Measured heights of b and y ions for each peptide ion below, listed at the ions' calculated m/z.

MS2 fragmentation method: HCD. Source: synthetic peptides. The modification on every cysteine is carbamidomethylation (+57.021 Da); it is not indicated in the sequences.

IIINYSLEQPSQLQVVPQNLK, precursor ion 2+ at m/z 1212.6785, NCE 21
147.113 , 0.3 [y1+]
227.175 , 1.1 [b2+]
260.197 , 1.1 [y2+]
340.259 , 0.5 [b3+]
374.240 , 2.2 [y3+]
454.302 , 1.5 [b4+]
502.298 , 0.6 [y4+]
599.351 , 100.0 [y5+]
617.366 , 4.1 [b5+]
675.891 , 0.1 [y12++]
698.420 , 15.0 [y6+]
704.398 , 2.6 [b6+]
739.920 , 0.2 [y13++]
797.488 , 3.0 [y7+]
817.482 , 2.1 [b7+]
860.983 , 0.1 [y15++]
904.499 , 0.1 [y16++]
925.547 , 2.6 [y8+]
946.524 , 3.9 [b8+]
986.031 , 0.3 [y17++]
1038.631 , 1.5 [y9+]
1043.052 , 0.8 [y18++]
1074.583 , 9.2 [b9+]
1099.594 , 0.8 [y19++]
1166.689 , 0.4 [y10+]
1171.636 , 0.3 [b10+]
1253.721 , 0.5 [y11+]
1258.668 , 0.2 [b11+]
1350.774 , 12.4 [y12+]
1386.726 , 0.7 [b12+]
1478.833 , 2.8 [y13+]
1499.810 , 1.1 [b13+]
1607.875 , 1.6 [y14+]
1627.869 , 0.6 [b14+]
1720.959 , 0.4 [y15+]
1726.937 , 1.5 [b15+]
1807.991 , 0.8 [y16+]
1826.006 , 3.3 [b16+]

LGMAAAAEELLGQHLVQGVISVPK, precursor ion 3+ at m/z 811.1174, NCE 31
147.113 , 13.1 [y1+]
171.113 , 17.0 [b2+]
244.166 , 100.0 [y2+]
302.153 , 32.7 [b3+]
343.234 , 7.1 [y3+]
373.190 , 23.2 [b4+]
430.266 , 14.7 [y4+]
444.228 , 16.6 [b5+]
515.265 , 13.8 [b6+]
543.350 , 8.9 [y5+]
586.302 , 11.0 [b7+]
681.399 , 14.4 [y13++]
737.941 , 11.1 [y14++]
794.483 , 12.9 [y15++]
827.499 , 10.7 [y8+]
859.004 , 15.2 [y16++]
923.525 , 18.6 [y17++]
926.567 , 15.6 [y9+]
957.471 , 5.9 [b10+]
959.044 , 52.9 [y18++]
994.562 , 81.1 [y19++]
1030.081 , 60.7 [y20++]
1045.059 , 6.1 [b21++]
1065.599 , 36.2 [y21++]
1159.630 , 13.4 [y23++]
1176.710 , 11.0 [y11+]
1361.790 , 14.7 [y13+]
1474.874 , 6.0 [y14+]

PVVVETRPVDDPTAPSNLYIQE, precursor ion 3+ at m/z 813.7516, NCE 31
148.060 , 13.0 [y1+]
197.128 , 69.6 [b2+]
276.119 , 100.0 [y2+]
296.197 , 63.8 [b3+]
389.203 , 39.6 [y3+]
395.265 , 28.1 [b4+]
524.308 , 6.8 [b5+]
604.320 , 9.2 [b11++]
703.370 , 41.0 [b13++]
738.888 , 50.6 [b14++]
779.393 , 10.6 [y6+]
781.457 , 28.0 [b7+]
787.415 , 10.1 [b15++]
830.931 , 23.8 [b16++]
887.952 , 36.3 [b17++]
944.494 , 86.4 [b18++]
963.478 , 10.1 [y8+]
1034.515 , 11.2 [y9+]
1092.605 , 29.6 [b10+]
1207.632 , 49.0 [b11+]
1405.732 , 9.4 [b13+]
1476.769 , 68.7 [b14+]

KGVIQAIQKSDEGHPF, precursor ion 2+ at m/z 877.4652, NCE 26
263.139 , 23.6 [y2+]
285.192 , 2.9 [b3+]
398.276 , 3.7 [b4+]
457.219 , 3.3 [y4+]
526.335 , 3.1 [b5+]
586.262 , 5.8 [y5+]
597.372 , 4.9 [b6+]
710.456 , 5.5 [b7+]
746.399 , 100.0 [b14++]
794.926 , 6.6 [b15++]
813.418 , 8.1 [y15++]
838.515 , 4.6 [b8+]
916.416 , 3.7 [y8+]
966.609 , 3.4 [b9+]
1044.474 , 3.6 [y9+]
1157.559 , 5.5 [y10+]
1168.668 , 7.4 [b11+]
1228.596 , 4.5 [y11+]
1356.654 , 4.9 [y12+]
1491.791 , 5.0 [b14+]

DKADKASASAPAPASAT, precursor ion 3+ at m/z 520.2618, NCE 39
120.066 , 100.0 [y1+]
191.103 , 25.8 [y2+]
244.129 , 22.0 [b2+]
279.648 , 3.8 [b5++]
315.166 , 16.6 [b3+]
394.201 , 8.1 [b8++]
430.193 , 17.2 [b4+]
446.225 , 7.7 [y5+]
473.235 , 47.4 [b10++]
521.762 , 25.7 [b11++]
557.280 , 47.8 [b12++]
558.288 , 15.8 [b5+]
605.807 , 7.6 [b13++]
629.325 , 12.1 [b6+]
641.325 , 10.1 [b14++]
716.357 , 8.5 [b7+]
787.394 , 13.8 [b8+]
874.427 , 7.7 [b9+]
945.464 , 46.3 [b10+]
1113.553 , 34.4 [b12+]

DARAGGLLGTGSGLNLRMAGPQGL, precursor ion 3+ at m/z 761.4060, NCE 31
132.102 , 18.7 [y1+]
187.071 , 2.3 [b2+]
189.123 , 28.6 [y2+]
317.182 , 3.9 [y3+]
343.172 , 2.2 [b3+]
377.714 , 4.2 [b8++]
406.225 , 3.7 [b9++]
414.235 , 30.9 [y4+]
456.749 , 4.9 [b10++]
471.256 , 39.4 [y5+]
485.259 , 4.8 [b11++]
528.253 , 2.8 [b6+]
542.293 , 6.1 [y6+]
557.286 , 5.1 [b13++]
613.828 , 2.7 [b14++]
641.337 , 30.1 [b7+]
670.849 , 3.4 [b15++]
673.334 , 6.4 [y7+]
727.392 , 7.4 [b16++]
754.421 , 28.6 [b8+]
805.442 , 37.4 [b17++]
811.442 , 21.4 [b9+]
829.435 , 22.7 [y8+]
870.962 , 22.9 [b18++]
877.983 , 4.8 [y18++]
906.481 , 100.0 [b19++]
906.493 , 100.0 [y19++]
912.490 , 12.4 [b10+]
934.992 , 98.9 [b20++]
935.004 , 98.9 [y20++]
942.519 , 12.4 [y9+]
969.511 , 7.1 [b11+]
970.523 , 3.4 [y21++]
983.518 , 4.2 [b21++]
1047.547 , 41.2 [b22++]
1056.543 , 30.4 [b12+]
1056.562 , 30.4 [y10+]
1076.058 , 15.5 [b23++]
1113.565 , 18.8 [b13+]
1169.646 , 3.3 [y11+]
1226.649 , 10.1 [b14+]
1226.667 , 10.1 [y12+]
1370.721 , 3.6 [y14+]

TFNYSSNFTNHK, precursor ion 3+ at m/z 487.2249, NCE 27
147.113 , 6.1 [y1+]
249.123 , 38.7 [b2+]
284.172 , 10.1 [y2+]
323.669 , 5.9 [y5++]
363.166 , 10.8 [b3+]
380.690 , 5.1 [y6++]
398.215 , 10.6 [y3+]
424.206 , 9.1 [y7++]
467.723 , 32.0 [y8++]
499.262 , 26.2 [y4+]
526.230 , 3.8 [b4+]
549.254 , 43.8 [y9++]
606.276 , 100.0 [y10++]
646.331 , 20.3 [y5+]
679.810 , 25.3 [y11++]
760.374 , 16.0 [y6+]
814.337 , 1.2 [b7+]
847.406 , 34.2 [y7+]
934.438 , 80.6 [y8+]
1097.501 , 8.1 [y9+]

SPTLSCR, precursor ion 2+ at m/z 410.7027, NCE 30
175.119 , 17.6 [y1+]
185.092 , 28.1 [b2+]
286.140 , 5.7 [b3+]
335.150 , 7.1 [y2+]
367.187 , 48.4 [y6++]
422.182 , 66.7 [y3+]
535.266 , 63.1 [y4+]
636.313 , 100.0 [y5+]
646.286 , 11.2 [b6+]
733.366 , 8.1 [y6+]

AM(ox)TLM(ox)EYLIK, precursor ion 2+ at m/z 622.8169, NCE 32
147.113 , 93.1 [y1+]
219.080 , 94.5 [b2+]
260.197 , 63.5 [y2+]
320.127 , 55.8 [b3+]
373.281 , 37.7 [y3+]
406.715 , 3.9 [y6++]
433.212 , 7.0 [b4+]
463.257 , 8.2 [y7++]
513.781 , 3.9 [y8++]
536.344 , 41.0 [y4+]
580.247 , 3.7 [b5+]
587.298 , 5.7 [y9++]
665.387 , 38.8 [y5+]
709.290 , 5.1 [b6+]
812.422 , 78.4 [y6+]
872.353 , 4.7 [b7+]
925.506 , 49.1 [y7+]
985.437 , 3.2 [b8+]
1026.554 , 100.0 [y8+]

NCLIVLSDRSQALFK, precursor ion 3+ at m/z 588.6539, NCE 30
147.113 , 14.9 [y1+]
275.081 , 43.7 [b2+]
294.181 , 19.5 [y2+]
388.165 , 21.2 [b3+]
407.265 , 2.7 [y3+]
425.251 , 3.9 [y7++]
478.302 , 2.1 [y4+]
482.764 , 1.6 [y8++]
501.249 , 3.3 [b4+]
526.280 , 11.8 [y9++]
579.800 , 0.7 [b10++]
582.822 , 35.0 [y10++]
600.317 , 0.7 [b5+]
632.356 , 81.8 [y11++]
688.898 , 100.0 [y12++]
693.393 , 0.7 [y6+]
745.440 , 75.8 [y13++]
825.456 , 7.2 [y14++]
849.494 , 3.0 [y7+]
964.521 , 0.7 [y8+]
1051.553 , 4.5 [y9+]
1164.637 , 5.3 [y10+]
1263.706 , 3.1 [y11+]

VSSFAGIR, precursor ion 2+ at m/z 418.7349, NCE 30
175.119 , 12.3 [y1+]
187.108 , 20.3 [b2+]
282.169 , 2.5 [y5++]
288.203 , 2.1 [y2+]
345.224 , 22.1 [y3+]
416.262 , 61.4 [y4+]
563.330 , 32.6 [y5+]
650.362 , 91.9 [y6+]
737.394 , 100.0 [y7+]

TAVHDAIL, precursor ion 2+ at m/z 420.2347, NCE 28
132.102 , 69.4 [y1+]
173.092 , 7.2 [b2+]
245.186 , 5.1 [y2+]
262.627 , 5.4 [b5++]
272.160 , 0.5 [b3+]
298.145 , 9.4 [b6++]
409.219 , 10.6 [b4+]
524.246 , 20.4 [b5+]
595.283 , 100.0 [b6+]
667.377 , 2.5 [y6+]
708.367 , 25.3 [b7+]
738.414 , 1.0 [y7+]

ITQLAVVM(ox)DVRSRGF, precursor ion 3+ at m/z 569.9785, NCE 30
166.086 , 25.9 [y1+]
215.139 , 19.4 [b2+]
223.108 , 3.0 [y2+]
343.198 , 14.0 [b3+]
361.209 , 23.0 [y6++]
456.282 , 5.0 [b4+]
492.240 , 8.1 [y8++]
541.774 , 25.6 [y9++]
591.308 , 34.0 [y10++]
626.827 , 100.0 [y11++]
683.369 , 84.9 [y12++]
721.410 , 4.2 [y6+]
747.398 , 70.9 [y13++]
771.925 , 4.9 [b14++]
797.922 , 46.8 [y14++]

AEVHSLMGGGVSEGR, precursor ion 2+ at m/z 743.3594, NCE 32
201.087 , 18.7 [b2+]
232.140 , 13.0 [y2+]
437.214 , 21.7 [b4+]
448.215 , 10.8 [y4+]
524.246 , 17.9 [b5+]
593.785 , 54.0 [y12++]
637.330 , 13.6 [b6+]
643.320 , 10.7 [y13++]
656.304 , 9.6 [b14++]
661.326 , 16.9 [y7+]
718.348 , 65.9 [y8+]
849.388 , 57.6 [y9+]
962.472 , 47.3 [y10+]
1049.504 , 100.0 [y11+]
1186.563 , 13.5 [y12+]